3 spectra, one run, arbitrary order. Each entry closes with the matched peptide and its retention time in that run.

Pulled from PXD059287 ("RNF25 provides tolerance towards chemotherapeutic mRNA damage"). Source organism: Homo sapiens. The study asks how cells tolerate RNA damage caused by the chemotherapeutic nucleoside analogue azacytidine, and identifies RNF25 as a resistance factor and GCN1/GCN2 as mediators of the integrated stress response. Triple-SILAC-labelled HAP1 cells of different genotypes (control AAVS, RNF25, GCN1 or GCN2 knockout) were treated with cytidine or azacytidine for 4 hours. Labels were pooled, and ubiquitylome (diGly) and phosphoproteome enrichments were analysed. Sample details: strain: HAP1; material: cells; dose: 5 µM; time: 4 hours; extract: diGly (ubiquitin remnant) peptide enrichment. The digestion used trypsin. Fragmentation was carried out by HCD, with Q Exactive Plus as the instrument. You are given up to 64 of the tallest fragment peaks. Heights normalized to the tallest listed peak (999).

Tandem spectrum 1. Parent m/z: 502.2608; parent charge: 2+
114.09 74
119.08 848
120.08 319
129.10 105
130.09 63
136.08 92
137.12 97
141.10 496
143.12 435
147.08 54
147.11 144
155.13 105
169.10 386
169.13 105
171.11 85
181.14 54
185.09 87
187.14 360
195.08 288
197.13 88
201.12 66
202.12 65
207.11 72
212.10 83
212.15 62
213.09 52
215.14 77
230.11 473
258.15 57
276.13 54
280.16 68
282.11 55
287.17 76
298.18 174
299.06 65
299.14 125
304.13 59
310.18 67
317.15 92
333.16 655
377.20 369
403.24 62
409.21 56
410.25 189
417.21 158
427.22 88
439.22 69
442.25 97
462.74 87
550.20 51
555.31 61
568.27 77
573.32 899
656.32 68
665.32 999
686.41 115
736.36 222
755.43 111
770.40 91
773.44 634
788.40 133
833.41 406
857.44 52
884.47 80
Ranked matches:
#1 GIPAPEEER[Label:13C(6)] [0.99]
Peak labels:
- 143.12: a(2)
- 171.11: b(2)
- 181.14: y(1)
- 310.18: y(2)
- 333.16: y(5) 2+
- 417.21: y(7) 2+
- 439.22: y(3)
- 568.27: y(4)
- 665.32: y(5)
- 736.36: y(6)
- 833.41: y(7)
Retention time: 29.1 min

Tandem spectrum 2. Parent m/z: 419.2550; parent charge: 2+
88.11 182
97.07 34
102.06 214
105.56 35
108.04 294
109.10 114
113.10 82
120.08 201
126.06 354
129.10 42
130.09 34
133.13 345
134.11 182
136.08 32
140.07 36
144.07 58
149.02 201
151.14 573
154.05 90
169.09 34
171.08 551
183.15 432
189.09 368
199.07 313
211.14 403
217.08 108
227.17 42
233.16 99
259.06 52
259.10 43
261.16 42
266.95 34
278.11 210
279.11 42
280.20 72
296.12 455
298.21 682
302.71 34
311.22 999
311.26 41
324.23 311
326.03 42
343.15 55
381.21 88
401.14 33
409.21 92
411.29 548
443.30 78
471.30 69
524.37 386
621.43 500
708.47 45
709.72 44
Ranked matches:
#1 ESPLLFK[Label:2H(4)] [0.99]
Peak labels:
- 102.06: a(1)
- 120.08: imm. F
- 133.13: y(1)-H2O
- 134.11: y(1)-NH3
- 151.14: y(1)
- 183.15: int. PL-CO
- 189.09: a(2)
- 199.07: b(2)-H2O
- 211.14: int. PL
- 217.08: b(2)
- 227.17: int. LL
- 233.16: int. LF-CO
- 261.16: int. LF
- 280.20: y(2)-H2O
- 296.12: b(3)-H2O
- 298.21: y(2)
- 311.22: y(5) 2+
- 324.23: int. PLL
- 409.21: b(4)-H2O
- 411.29: y(3)
- 471.30: int. PLLF
- 524.37: y(4)
- 621.43: y(5)
- 708.47: y(6)
Retention time: 48.5 min

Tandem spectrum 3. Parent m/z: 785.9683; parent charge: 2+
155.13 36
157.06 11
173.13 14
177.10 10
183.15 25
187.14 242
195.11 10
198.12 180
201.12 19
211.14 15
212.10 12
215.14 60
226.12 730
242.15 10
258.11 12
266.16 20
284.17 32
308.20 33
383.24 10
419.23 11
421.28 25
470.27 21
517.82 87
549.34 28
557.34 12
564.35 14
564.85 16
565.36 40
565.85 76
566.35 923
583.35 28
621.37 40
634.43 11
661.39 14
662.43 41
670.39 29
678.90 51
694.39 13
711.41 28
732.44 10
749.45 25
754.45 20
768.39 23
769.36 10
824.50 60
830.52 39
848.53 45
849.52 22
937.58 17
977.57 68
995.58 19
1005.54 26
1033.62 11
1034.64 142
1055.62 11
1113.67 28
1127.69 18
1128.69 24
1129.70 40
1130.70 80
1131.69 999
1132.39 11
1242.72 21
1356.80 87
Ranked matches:
#1 TIPQPPILQLSVEK[Label:13C(6)15N(2)] [0.99]
Peak labels:
- 155.13: y(1)
- 173.13: int. LS-CO
- 183.15: int. IP-CO
- 187.14: a(2)
- 195.11: int. PP
- 198.12: int. PQ-CO
- 201.12: int. LS
- 211.14: int. IP
- 215.14: b(2)
- 226.12: int. PQ
- 242.15: int. LQ
- 266.16: y(2)-H2O
- 284.17: y(2)
- 308.20: int. PPI
- 383.24: y(3)
- 421.28: int. PPIL
- 470.27: y(4)
- 517.82: y(9) 2+
- 549.34: int. PPILQ
- 557.34: y(10)-H2O 2+
- 566.35: y(10) 2+
- 583.35: y(5)
- 621.37: y(11)-H2O 2+
- 662.43: int. PPILQL
- 670.39: y(12)-NH3 2+
- 678.90: y(12) 2+
- 694.39: y(6)-NH3
- 711.41: y(6)
- 824.50: y(7)
- 937.58: y(8)
- 1034.64: y(9)
- 1113.67: y(10)-H2O
- 1131.69: y(10)
- 1242.72: y(11)-NH3
- 1356.80: y(12)
Retention time: 68.9 min